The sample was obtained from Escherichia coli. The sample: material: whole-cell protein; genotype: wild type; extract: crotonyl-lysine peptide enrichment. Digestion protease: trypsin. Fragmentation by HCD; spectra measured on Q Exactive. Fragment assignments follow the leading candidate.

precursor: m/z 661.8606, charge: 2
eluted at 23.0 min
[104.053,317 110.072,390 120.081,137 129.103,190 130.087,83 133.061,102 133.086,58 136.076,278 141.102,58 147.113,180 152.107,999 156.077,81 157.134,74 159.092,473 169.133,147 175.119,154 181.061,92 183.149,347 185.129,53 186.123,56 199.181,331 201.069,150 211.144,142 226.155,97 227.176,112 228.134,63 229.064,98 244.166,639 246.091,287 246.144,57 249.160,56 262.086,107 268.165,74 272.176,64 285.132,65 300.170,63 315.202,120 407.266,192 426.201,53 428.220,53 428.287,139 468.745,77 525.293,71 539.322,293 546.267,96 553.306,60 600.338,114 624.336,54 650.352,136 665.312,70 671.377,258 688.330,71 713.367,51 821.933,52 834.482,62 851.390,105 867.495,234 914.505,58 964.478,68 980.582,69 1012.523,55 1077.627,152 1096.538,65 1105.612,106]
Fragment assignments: y1 (147.11); y2 (244.17); y3 (315.20); y4 (428.29); y6 (600.34); y7 (671.38); y8 (867.50); y9 (980.58); y10 (1077.63); y10^2 (539.32); b2 (246.09); y1-H2O (129.10); y1-NH3 (130.09); y2-H2O (226.16); b2-NH3 (229.06); int(PLK[Crotonyl]) (407.27); int(PLK[Crotonyl]AGD) (650.35); immonium M (104.05)
Call: MNPLK[Crotonyl]AGDIAPK - very strong, 99%
Molecular formula: C59H99N15O17S
Matched intensity: 37%
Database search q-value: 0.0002
From protein: Putative peroxiredoxin bcp (bcp, P0AE54)
Residues: 1-12
Organism: Escherichia coli